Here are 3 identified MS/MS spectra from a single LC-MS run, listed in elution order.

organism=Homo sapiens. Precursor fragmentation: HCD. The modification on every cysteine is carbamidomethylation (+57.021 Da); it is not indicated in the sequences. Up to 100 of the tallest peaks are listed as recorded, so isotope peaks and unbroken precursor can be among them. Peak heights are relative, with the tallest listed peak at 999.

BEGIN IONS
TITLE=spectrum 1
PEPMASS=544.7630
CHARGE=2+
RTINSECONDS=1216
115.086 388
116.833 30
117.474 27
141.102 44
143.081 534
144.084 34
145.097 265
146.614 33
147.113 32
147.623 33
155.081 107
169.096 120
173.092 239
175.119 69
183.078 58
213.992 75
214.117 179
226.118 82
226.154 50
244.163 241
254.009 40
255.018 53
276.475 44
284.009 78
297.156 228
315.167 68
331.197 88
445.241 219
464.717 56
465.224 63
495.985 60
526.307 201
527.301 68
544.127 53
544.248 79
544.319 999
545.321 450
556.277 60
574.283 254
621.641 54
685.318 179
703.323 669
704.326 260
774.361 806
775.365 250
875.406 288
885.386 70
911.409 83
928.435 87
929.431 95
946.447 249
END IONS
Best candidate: AAATAEENSPK, 99%
Error: -2.9 ppm | Cleavages seen: 9 of 10
Labelled peaks: 774.361 = y7+ | 703.323 = y6+ | 143.081 = b2+ | 115.086 = a2+ | 875.406 = y8+ | 145.097 = internal AT-CO | 704.326 = y6+ isotope | 574.283 = y5+ | 775.365 = y7+ isotope | 946.447 = y9+ | 244.163 = y2+ | 173.092 = internal AT | 297.156 = b4-H2O+ | 445.241 = y4+ | 685.318 = y6-H2O+ | 214.117 = b3+ | 155.081 = internal AT-H2O | 929.431 = y9-NH3+ | 331.197 = y3+ | 928.435 = y9-H2O+ | 315.167 = b4+ | 556.277 = y5-H2O+ | 464.717 = y9-H2O++ | 226.154 = y2-H2O+ | 144.084 = b2+ isotope | 147.113 = y1+

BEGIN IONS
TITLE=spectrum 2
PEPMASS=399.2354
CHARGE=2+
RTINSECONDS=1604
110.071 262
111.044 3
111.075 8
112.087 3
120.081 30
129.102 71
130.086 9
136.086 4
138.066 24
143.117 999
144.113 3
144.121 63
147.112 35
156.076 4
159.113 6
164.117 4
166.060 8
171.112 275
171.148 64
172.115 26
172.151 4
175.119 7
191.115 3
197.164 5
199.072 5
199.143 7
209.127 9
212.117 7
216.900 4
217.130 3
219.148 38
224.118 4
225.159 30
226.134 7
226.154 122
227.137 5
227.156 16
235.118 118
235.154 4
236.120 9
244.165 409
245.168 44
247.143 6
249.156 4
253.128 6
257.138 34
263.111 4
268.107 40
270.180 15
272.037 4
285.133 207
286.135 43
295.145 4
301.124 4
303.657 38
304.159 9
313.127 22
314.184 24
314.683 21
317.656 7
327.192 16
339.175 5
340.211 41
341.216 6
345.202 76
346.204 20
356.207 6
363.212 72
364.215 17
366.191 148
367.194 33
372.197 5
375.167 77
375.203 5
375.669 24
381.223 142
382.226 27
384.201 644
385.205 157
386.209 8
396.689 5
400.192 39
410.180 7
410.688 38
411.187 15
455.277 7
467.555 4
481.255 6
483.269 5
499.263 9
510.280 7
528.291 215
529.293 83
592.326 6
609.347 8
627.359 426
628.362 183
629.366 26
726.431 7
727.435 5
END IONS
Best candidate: AVVFHPK, 99%
Error: -4.1 ppm | Cleavages seen: 6 of 6
Labelled peaks: 143.117 = a2+ | 384.201 = internal VFH | 627.359 = y5+ | 244.165 = y2+ | 171.112 = b2+ | 110.071 = Imm-H | 528.291 = y4+ | 285.133 = internal FH | 628.362 = y5+ isotope | 385.205 = internal VFH isotope | 381.223 = y3+ | 226.154 = y2-H2O+ | 235.118 = internal HP | 529.293 = y4+ isotope | 363.212 = y3-H2O+ | 129.102 = y1-H2O+ | 171.148 = internal VV-CO | 144.121 = a2+ isotope | 245.168 = y2+ isotope | 286.135 = internal FH isotope | 219.148 = internal VF-CO | 147.112 = y1+ | 257.138 = internal FH-CO | 120.081 = Imm-F | 382.226 = y3+ isotope | 629.366 = y5+ 2nd isotope | 172.115 = b2+ isotope | 314.184 = y5++ | 364.215 = y3-H2O+ isotope | 227.156 = y2-H2O+ isotope | 270.180 = b3+ | 130.086 = y1-NH3+ | 236.120 = internal HP isotope | 111.075 = Imm-H isotope | 386.209 = internal VFH 2nd isotope | 199.143 = internal VV | 510.280 = y4-H2O+ | 726.431 = y6+ | 481.255 = internal VFHP | 247.143 = internal VF | 483.269 = internal VVFH | 727.435 = y6+ isotope | 172.151 = internal VV-CO isotope

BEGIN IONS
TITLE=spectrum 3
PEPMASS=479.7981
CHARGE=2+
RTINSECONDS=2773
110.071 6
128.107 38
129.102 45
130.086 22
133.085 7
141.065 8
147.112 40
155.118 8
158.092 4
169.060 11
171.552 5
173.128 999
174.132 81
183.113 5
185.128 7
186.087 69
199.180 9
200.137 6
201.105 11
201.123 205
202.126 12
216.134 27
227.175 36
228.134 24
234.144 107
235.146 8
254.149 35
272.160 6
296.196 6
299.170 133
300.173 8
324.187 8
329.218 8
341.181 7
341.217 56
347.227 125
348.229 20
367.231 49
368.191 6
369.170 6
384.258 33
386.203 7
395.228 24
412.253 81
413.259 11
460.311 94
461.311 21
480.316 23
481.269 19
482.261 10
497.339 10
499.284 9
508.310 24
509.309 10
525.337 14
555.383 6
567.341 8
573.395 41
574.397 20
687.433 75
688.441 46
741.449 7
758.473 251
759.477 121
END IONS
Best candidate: SLANLLLSK, 99%
Error: -4.4 ppm | Cleavages seen: 7 of 8
Labelled peaks: 173.128 = a2+ | 758.473 = y7+ | 201.123 = b2+ | 299.170 = internal LAN | 347.227 = y3+ | 759.477 = y7+ isotope | 234.144 = y2+ | 460.311 = y4+ | 412.253 = internal LANL | 174.132 = a2+ isotope | 687.433 = y6+ | 186.087 = internal AN | 341.217 = internal NLL | 688.441 = y6+ isotope | 129.102 = y1-H2O+ | 573.395 = y5+ | 147.112 = y1+ | 227.175 = internal LL | 254.149 = b3-H2O+ | 216.134 = y2-H2O+ | 228.134 = internal NL | 130.086 = y1-NH3+ | 461.311 = y4+ isotope | 348.229 = y3+ isotope | 574.397 = y5+ isotope | 202.126 = b2+ isotope | 413.259 = internal LANL isotope | 482.261 = b5-NH3+ | 499.284 = b5+ | 199.180 = internal LL-CO | 235.146 = y2+ isotope | 329.218 = y3-H2O+ | 300.173 = internal LAN isotope | 386.203 = b4+ | 185.128 = internal LA | 741.449 = y7-NH3+ | 555.383 = y5-H2O+ | 272.160 = b3+ | 368.191 = b4-H2O+ | 200.137 = internal NL-CO | 183.113 = b2-H2O+ | 158.092 = internal AN-CO